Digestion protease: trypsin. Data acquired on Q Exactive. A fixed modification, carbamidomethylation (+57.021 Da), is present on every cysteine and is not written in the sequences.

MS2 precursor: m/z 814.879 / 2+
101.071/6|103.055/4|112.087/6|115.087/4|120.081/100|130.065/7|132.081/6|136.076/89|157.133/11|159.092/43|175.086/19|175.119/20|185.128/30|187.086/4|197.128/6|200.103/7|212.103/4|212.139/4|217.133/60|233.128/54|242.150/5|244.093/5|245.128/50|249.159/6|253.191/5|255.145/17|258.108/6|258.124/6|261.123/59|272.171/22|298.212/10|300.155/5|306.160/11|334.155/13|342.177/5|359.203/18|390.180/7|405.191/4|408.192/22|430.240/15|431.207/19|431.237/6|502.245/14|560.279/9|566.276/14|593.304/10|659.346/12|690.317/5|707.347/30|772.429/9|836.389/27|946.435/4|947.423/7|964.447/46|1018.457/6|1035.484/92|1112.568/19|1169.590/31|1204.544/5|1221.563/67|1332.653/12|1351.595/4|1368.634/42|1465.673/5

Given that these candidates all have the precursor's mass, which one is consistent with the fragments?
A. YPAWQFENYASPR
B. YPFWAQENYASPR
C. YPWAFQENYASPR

B; YPFWAQENYASPR. Matched b and y ions: 10 for A, 14 for B and 11 for C.

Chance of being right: 0.99
Annotated peaks: imm F at 120.081; y9 at 1035.484; imm Y at 136.076; y10 at 1221.563; PF-28 internal at 217.133; b2 at 261.123; a2 at 233.128; PF internal at 245.128; y8 at 964.447; imm W at 159.092; y11 at 1368.634; y6 at 707.347; y7 at 836.389; y2 at 272.171; b3 at 408.192; y1 at 175.119; PFW internal at 431.207; y3 at 359.203; y2-17 at 255.145; y4 at 430.240; PFWA internal at 502.245; FW internal at 334.155; FW-28 internal at 306.160; y5 at 593.304; y8-17 at 947.423; AQ internal at 200.103; b3-18 at 390.180; imm R-17 at 112.087; WA internal at 258.124; QE internal at 258.108; imm Q at 101.071; y3-17 at 342.177; y6-17 at 690.317; y10-17 at 1204.544; y12 at 1465.673; EN internal at 244.093; FWA internal at 405.191; y8-18 at 946.435; y11-17 at 1351.595